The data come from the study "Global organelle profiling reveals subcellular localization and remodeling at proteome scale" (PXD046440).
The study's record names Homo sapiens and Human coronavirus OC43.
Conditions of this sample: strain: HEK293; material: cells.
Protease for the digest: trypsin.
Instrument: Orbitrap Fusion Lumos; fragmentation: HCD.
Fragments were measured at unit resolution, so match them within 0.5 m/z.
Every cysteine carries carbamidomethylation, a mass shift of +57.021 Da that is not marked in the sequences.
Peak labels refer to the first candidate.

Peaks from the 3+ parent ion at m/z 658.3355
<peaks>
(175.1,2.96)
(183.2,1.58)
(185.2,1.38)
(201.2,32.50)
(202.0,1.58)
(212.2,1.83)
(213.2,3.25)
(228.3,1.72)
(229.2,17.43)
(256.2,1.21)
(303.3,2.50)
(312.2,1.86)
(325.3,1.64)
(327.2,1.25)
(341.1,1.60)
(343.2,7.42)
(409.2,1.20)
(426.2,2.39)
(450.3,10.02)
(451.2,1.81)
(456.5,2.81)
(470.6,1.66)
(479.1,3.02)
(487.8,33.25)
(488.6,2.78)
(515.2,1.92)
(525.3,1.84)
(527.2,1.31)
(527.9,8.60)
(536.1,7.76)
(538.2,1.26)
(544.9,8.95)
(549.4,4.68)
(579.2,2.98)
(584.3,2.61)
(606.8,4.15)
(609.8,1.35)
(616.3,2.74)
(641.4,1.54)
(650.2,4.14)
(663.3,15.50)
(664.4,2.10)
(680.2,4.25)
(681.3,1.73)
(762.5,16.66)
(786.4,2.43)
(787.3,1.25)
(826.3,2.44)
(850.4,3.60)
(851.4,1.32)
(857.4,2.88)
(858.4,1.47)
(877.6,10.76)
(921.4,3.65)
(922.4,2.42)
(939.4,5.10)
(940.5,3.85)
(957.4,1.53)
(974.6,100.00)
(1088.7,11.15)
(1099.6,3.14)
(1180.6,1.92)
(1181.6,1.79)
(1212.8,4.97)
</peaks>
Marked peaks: 175.1 y1 | 201.2 b4^2 | 579.2 y5 | 663.3 y6-NH3 | 664.4 y6-NH3 M+1 | 680.2 y6 | 681.3 y6 M+1 | 826.3 b8 | 850.4 y8 | 851.4 y8 M+1 | 921.4 y9 | 939.4 b9 | 940.5 b9 M+1 | 1180.6 b12 | 1181.6 b12 M+1
Possible sequences:
1) GVMISHSNIIAGITGM(ox)AER (0.90)
Precursor mass error: -1.2 ppm; Explained intensity: 21%; Bonds covered: 9 of 18; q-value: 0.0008; Source protein: Fatty acid CoA ligase Acsl3 (ACSL3, O95573); Taxon: Homo sapiens; Neutral mass: 1971.985 Da